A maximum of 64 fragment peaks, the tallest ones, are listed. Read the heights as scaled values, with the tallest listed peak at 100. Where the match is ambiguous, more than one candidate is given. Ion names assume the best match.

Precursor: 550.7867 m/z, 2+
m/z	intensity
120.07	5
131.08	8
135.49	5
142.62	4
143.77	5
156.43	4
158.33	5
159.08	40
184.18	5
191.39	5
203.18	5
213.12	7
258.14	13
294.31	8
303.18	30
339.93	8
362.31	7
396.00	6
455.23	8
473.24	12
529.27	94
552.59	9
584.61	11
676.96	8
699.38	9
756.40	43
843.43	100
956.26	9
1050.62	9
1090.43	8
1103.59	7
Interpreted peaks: 131.08 = a2+ | 159.08 = b2+ | 258.14 = b3+ | 303.18 = y2+ | 455.23 = b6-H2O+ | 473.24 = b6+ | 529.27 = y4+ | 699.38 = y6+ | 756.40 = y7+ | 843.43 = y8+
Ranking:
1. SAVSGAVPEQR [0.99]
Elemental formula: C45H77N15O17 | Precursor error: -3.0 ppm | Cleavages seen: 7 of 10 | Source protein: Methionine--tRNA ligase (metG, A0A2K8U4J9) | Species: Candidatus Thiodictyon | Measured neutral mass: 1099.559 Da | Stretches of unproven order: S1-A2, P8-E9, Q10-R11

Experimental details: Taxonomy: Candidatus Thiodictyon syntrophicum str. Cad16. Conditions of this sample: strain: Cad16T; genome: GCA_002813775.1; material: cells from in situ dialysis bag culture; medium: autotrophic Pfennig's medium II; setting: Lake Cadagno chemocline, in situ. Peptides were generated by digestion with trypsin. Note that the data were acquired on Q Exactive with HCD fragmentation.